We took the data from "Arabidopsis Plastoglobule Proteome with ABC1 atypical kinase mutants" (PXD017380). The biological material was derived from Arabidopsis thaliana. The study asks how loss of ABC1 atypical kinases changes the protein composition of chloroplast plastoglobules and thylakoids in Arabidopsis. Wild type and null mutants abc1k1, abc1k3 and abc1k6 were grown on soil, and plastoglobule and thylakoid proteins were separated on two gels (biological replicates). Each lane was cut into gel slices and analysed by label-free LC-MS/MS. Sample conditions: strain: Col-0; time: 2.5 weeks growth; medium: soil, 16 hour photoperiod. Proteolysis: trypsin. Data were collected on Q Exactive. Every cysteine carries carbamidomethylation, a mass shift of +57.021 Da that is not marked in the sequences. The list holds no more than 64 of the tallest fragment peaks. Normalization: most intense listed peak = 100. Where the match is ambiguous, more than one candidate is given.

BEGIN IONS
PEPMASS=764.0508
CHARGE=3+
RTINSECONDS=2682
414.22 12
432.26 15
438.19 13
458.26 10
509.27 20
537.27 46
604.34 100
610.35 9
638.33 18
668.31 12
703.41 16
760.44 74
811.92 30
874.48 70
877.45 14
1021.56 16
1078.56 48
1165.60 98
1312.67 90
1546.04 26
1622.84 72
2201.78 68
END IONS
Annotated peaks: y4 = 432.26, y6 +TA = 604.34, y7 +V = 703.41, y8 +G = 760.44, y9 +N = 874.48, y10 +F = 1021.56, y11 +G = 1078.56, y12 +S = 1165.60, y13 +F = 1312.67, y16 +PNV = 1622.84, y16²⁺ = 811.92, y17²⁺ +M = 877.45, b6 = 537.27, b7 +M = 668.31, a6 = 509.27, internal PVMPNV = 638.33
Ranking:
1. [Gln->pyro-Glu]-QTGAPVMPNVFSGFNGVTASVAR (high)
Neutral mass: 2289.131 Da | Residues the ladder does not order: Q1-V6, P8-V10, T18-A19, S20-R23